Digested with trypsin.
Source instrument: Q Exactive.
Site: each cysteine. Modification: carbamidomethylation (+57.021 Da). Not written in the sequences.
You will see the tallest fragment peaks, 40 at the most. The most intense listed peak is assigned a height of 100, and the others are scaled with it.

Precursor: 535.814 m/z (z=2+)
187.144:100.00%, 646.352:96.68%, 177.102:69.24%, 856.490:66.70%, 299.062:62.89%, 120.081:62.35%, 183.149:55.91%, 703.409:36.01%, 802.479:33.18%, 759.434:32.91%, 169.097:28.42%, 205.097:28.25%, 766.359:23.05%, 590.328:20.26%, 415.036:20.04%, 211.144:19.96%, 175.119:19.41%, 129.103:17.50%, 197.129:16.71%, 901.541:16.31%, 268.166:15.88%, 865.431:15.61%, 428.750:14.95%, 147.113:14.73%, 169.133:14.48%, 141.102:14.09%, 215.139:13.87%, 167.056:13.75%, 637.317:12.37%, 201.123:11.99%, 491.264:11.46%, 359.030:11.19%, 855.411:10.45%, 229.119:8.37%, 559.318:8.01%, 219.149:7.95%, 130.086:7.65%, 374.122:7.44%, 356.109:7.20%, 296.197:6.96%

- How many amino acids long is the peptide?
  Length: 10 residues.

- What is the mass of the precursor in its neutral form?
  M = (m/z − 1.00728) × 2 = 1069.613 Da.

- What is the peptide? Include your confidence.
  TIPLSAIAER 0.99

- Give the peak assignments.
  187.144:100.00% a2, 646.352:96.68% y6, 177.102:69.24% ?, 856.490:66.70% y8, 299.062:62.89% ?, 120.081:62.35% ?, 183.149:55.91% ?, 703.409:36.01% ?, 802.479:33.18% ?, 759.434:32.91% y7, 169.097:28.42% ?, 205.097:28.25% ?, 766.359:23.05% ?, 590.328:20.26% ?, 415.036:20.04% ?, 211.144:19.96% ?, 175.119:19.41% y1, 129.103:17.50% ?, 197.129:16.71% b2-H2O, 901.541:16.31% ?, 268.166:15.88% ?, 865.431:15.61% ?, 428.750:14.95% y8 2+, 147.113:14.73% ?, 169.133:14.48% ?, 141.102:14.09% ?, 215.139:13.87% b2, 167.056:13.75% ?, 637.317:12.37% ?, 201.123:11.99% ?, 491.264:11.46% ?, 359.030:11.19% ?, 855.411:10.45% ?, 229.119:8.37% ?, 559.318:8.01% y5, 219.149:7.95% ?, 130.086:7.65% ?, 374.122:7.44% ?, 356.109:7.20% ?, 296.197:6.96% ?

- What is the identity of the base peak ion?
  The peak at m/z 187.144 is the ion a2, which here means the first 2 residues (TI), charge 1+, minus CO.

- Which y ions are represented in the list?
  y1, y5, y6, y7 and y8.